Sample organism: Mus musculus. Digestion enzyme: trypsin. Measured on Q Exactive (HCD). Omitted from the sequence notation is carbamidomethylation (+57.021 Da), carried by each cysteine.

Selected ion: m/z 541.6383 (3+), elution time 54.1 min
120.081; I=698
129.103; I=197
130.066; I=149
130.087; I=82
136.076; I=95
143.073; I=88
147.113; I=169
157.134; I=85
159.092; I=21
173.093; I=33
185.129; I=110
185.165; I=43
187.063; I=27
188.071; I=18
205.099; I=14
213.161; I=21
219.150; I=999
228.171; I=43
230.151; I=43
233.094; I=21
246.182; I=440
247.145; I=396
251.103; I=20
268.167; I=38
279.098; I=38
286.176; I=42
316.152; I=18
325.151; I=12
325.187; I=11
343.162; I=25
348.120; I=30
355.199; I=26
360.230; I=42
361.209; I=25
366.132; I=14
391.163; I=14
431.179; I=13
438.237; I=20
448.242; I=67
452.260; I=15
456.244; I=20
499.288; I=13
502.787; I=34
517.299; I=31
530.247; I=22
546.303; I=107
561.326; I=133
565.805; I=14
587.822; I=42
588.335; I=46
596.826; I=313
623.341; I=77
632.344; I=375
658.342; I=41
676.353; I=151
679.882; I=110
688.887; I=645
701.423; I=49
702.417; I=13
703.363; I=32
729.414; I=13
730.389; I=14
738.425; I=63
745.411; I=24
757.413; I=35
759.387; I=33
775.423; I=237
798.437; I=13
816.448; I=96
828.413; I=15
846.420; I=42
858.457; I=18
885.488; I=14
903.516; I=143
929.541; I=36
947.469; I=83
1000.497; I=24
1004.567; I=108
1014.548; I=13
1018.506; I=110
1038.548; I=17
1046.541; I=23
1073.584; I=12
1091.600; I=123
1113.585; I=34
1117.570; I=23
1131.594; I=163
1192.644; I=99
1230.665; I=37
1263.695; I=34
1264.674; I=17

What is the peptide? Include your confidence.
FVIATSTKVDISDVK [near certain]

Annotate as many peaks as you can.
120.081 [imm F]; 129.103 [y(1)-H2O]; 130.087 [y(1)-NH3]; 147.113 [y(1)]; 157.134 [internal IA-CO]; 173.093 [internal AT]; 185.129 [internal IA]; 185.165 [internal VI-CO]; 213.161 [internal VI]; 219.150 [a(2)]; 228.171 [y(2)-H2O]; 230.151 [internal TK]; 246.182 [y(2)]; 247.145 [b(2)]; 268.167 [internal IAT-H2O]; 286.176 [internal IAT]; 316.152 [internal DIS]; 360.230 [b(3)]; 361.209 [y(3)]; 431.179 [internal DISD]; 448.242 [y(4)]; 452.260 [y(8)++]; 502.787 [y(9)++]; 546.303 [y(10)++]; 561.326 [y(5)]; 587.822 [y(11)-H2O++]; 588.335 [b(11)++]; 596.826 [y(11)++]; 623.341 [b(12)-NH3++]; 632.344 [y(12)++]; 658.342 [y(6)-H2O]; 676.353 [y(6)]; 679.882 [y(13)-H2O++]; 688.887 [y(13)++]; 729.414 [y(14)-H2O++]; 730.389 [b(14)-NH3++]; 738.425 [y(14)++]; 757.413 [y(7)-H2O]; 775.423 [y(7)]; 903.516 [y(8)]; 929.541 [b(9)-H2O]; 1004.567 [y(9)]; 1073.584 [y(10)-H2O]; 1091.600 [y(10)]; 1192.644 [y(11)]

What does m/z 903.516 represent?
The annotation at m/z 903.516 is y(8), which stands for the last 8 residues (KVDISDVK), charge 1+.

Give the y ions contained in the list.
y1, y2, y3, y4, y5, y6, y7, y8, y9, y10, y11, y12, y13 and y14.